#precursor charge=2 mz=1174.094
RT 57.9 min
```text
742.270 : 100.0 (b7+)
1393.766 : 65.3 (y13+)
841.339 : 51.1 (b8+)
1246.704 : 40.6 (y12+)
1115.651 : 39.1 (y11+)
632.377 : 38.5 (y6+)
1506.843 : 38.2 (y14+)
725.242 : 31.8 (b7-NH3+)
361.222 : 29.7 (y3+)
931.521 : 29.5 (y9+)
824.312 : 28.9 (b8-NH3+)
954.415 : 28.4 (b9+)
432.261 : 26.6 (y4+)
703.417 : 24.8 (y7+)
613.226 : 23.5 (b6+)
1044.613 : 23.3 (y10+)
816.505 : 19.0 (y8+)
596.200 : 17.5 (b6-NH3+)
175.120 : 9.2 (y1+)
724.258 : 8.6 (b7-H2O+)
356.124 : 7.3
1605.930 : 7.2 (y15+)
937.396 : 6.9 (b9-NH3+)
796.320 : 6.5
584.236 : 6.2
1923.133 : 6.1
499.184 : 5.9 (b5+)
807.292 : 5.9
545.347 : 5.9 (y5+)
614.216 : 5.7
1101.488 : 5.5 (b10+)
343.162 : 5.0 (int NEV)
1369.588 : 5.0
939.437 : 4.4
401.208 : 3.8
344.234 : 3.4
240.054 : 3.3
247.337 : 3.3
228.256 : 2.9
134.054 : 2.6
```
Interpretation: (pyro)-QESGNNEVIFMALDLASLASVR
Estimated confidence: confident
Close rivals: n/a
PTMs: cyclisation to pyroglutamate on the N-terminus | Bonds covered: 16 of 21 | Protein: Dehydrogenase/reductase SDR family member 13 (DHRS13, Q6UX07) | Precursor neutral mass: 2346.173 Da | Order not fixed by the main ion series: Q1-N5, S20-V21

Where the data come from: Organism: Homo sapiens. Proteins were subjected to digestion with trypsin. These are HCD spectra.